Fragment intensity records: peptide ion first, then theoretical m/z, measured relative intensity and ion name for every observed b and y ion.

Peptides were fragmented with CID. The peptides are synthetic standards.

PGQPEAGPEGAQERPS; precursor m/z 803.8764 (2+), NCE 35
283.1401; 18 (b3)
359.2037; 4 (y3)
380.1928; 1 (b4)
485.7331; 3 (y9 2+)
488.2463; 10 (y4)
509.2354; 13 (b5)
514.2438; 2 (y10 2+)
549.7623; 3 (y11 2+)
580.2725; 12 (b6)
614.2836; 5 (y12 2+)
616.3049; 20 (y5)
637.2940; 9 (b7)
662.8101; 65 (y13 2+)
687.3420; 8 (y6)
702.8287; 10 (b14 2+)
726.8393; 100 (y14 2+)
744.3635; 29 (y7)
751.3552; 2 (b15 2+)
755.3500; 21 (y15 2+)
863.3893; 11 (b9)
873.4061; 16 (y8)
920.4108; 1 (b10)
970.4589; 29 (y9)
991.4479; 8 (b11)
1027.4803; 44 (y10)
1098.5175; 70 (y11)
1119.5065; 2 (b12)
1227.5601; 27 (y12)
1248.5491; 2 (b13)
1324.6128; 64 (y13)

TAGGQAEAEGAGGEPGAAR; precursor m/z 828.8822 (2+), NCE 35
246.1561; 3 (y2)
317.1932; 3 (y3)
374.2146; 4 (y4)
393.1987; 3 (y9 2+)
415.1936; 7 (b5)
471.2674; 100 (y5)
486.2307; 14 (b6)
521.7493; 3 (y12 2+)
586.2706; 3 (y13 2+)
600.3100; 13 (y6)
615.2733; 18 (b7)
621.7891; 3 (y14 2+)
657.3315; 26 (y7)
685.8184; 7 (y15 2+)
686.3104; 14 (b8)
714.3529; 67 (y8)
742.8398; 13 (y17 2+)
778.3584; 7 (y18 2+)
785.3900; 29 (y9)
815.3530; 24 (b9)
842.4115; 45 (y10)
872.3745; 5 (b10)
943.4116; 22 (b11)
971.4541; 36 (y11)
1000.4330; 4 (b12)
1042.4912; 34 (y12)
1057.4545; 3 (b13)
1171.5338; 17 (y13)
1186.4971; 51 (b14)
1242.5709; 13 (y14)
1411.6084; 5 (b17)
1482.6455; 7 (b18)

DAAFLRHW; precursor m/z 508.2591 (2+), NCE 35
187.0713; 24 (b2)
205.0972; 27 (y1)
258.1085; 28 (b3)
306.1743; 3 (y4 2+)
342.1561; 12 (y2)
379.7085; 32 (y5 2+)
405.1768; 12 (b4)
406.2141; 25 (b7 2+)
415.2270; 100 (y6 2+)
450.7456; 59 (y7 2+)
498.2572; 82 (y3)
518.2609; 2 (b5)
611.3412; 52 (y4)
674.3621; 21 (b6)
758.4097; 39 (y5)
811.4210; 55 (b7)
829.4468; 25 (y6)

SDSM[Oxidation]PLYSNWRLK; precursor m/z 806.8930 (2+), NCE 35
588.8298; 41 (y9 2+)
602.3773; 12 (y4)
662.3475; 6 (y10 2+)
705.8635; 100 (y11 2+)
716.4202; 12 (y5)
763.3770; 12 (y12 2+)
966.5156; 29 (y7)
1176.6523; 76 (y9)

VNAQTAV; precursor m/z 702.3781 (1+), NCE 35
214.1186; 2 (b2)
285.1557; 5 (b3)
413.2143; 12 (b4)
418.2296; 6 (y4)
489.2667; 7 (y5)
514.2620; 22 (b5)
585.2991; 100 (b6)
603.3097; 2 (y6)

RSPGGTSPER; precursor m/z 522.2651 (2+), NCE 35
175.1190; 40 (y1)
228.1217; 1 (b5 2+)
244.1404; 19 (b2)
295.1506; 4 (y5 2+)
322.1616; 4 (b7 2+)
323.6614; 4 (y6 2+)
341.1932; 9 (b3)
370.6879; 1 (b8 2+)
401.2143; 19 (y3)
444.2145; 100 (y9 2+)
455.2361; 6 (b5)
488.2463; 3 (y4)
556.2838; 10 (b6)
643.3158; 23 (b7)
703.3369; 19 (y7)
740.3686; 1 (b8)
800.3897; 64 (y8)
869.4112; 70 (b9)
887.4218; 37 (y9)

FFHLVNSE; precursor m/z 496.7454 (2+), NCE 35
148.0604; 14 (y1)
235.0925; 53 (y2)
295.1441; 11 (b2)
322.6814; 3 (b5 2+)
349.1354; 42 (y3)
379.7029; 11 (b6 2+)
423.2189; 28 (b7 2+)
432.2030; 39 (b3)
448.2038; 22 (y4)
545.2871; 25 (b4)
561.2878; 8 (y5)
644.3555; 100 (b5)
698.3468; 8 (y6)
758.3984; 86 (b6)
845.4152; 56 (y7)